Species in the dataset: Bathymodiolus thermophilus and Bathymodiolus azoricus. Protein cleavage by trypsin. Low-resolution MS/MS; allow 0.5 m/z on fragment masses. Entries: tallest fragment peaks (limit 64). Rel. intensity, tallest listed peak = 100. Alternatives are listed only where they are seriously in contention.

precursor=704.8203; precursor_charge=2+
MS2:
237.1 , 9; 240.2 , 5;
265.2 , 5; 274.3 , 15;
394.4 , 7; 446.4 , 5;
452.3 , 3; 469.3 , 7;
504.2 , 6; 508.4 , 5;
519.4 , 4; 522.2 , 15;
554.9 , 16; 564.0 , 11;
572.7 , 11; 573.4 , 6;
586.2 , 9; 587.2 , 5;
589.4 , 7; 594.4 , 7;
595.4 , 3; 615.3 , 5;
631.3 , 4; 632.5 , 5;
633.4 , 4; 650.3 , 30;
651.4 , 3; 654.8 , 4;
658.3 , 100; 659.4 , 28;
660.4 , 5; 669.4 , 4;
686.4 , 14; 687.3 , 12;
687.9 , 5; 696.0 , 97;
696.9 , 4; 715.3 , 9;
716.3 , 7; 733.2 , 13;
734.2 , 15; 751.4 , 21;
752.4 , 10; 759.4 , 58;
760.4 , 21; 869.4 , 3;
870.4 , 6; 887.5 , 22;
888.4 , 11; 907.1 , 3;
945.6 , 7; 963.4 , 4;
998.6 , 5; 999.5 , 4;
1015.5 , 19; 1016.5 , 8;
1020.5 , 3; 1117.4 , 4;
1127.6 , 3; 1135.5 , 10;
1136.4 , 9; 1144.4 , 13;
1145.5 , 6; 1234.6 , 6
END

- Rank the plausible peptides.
  1. TYEQQTPDGDVR [firm]

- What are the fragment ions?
  a_2 (237.1), b_2 (265.2), y_2 (274.3), y_4 (446.4), b_4-H2O (504.2), y_9(2+) (508.4), b_4 (522.2), y_10-H2O(2+) (564.0), y_10(2+) (572.7), b_5 (650.3), b_5 iso1 (651.4), y_6 (658.3), y_6 iso1 (659.4), parent-H2O(2+) (696.0), b_6-NH3 (734.2), b_6 (751.4), b_6 iso1 (752.4), y_7 (759.4), y_7 iso1 (760.4), y_8-H2O (869.4), y_8-NH3 (870.4), y_8 (887.5), y_8 iso1 (888.4), b_8-H2O (945.6), b_8 (963.4), y_9 (1015.5), y_9 iso1 (1016.5), b_9 (1020.5), b_10-H2O (1117.4), y_10-NH3 (1127.6), b_10 (1135.5), y_10 (1144.4), y_10 iso1 (1145.5), b_11 (1234.6)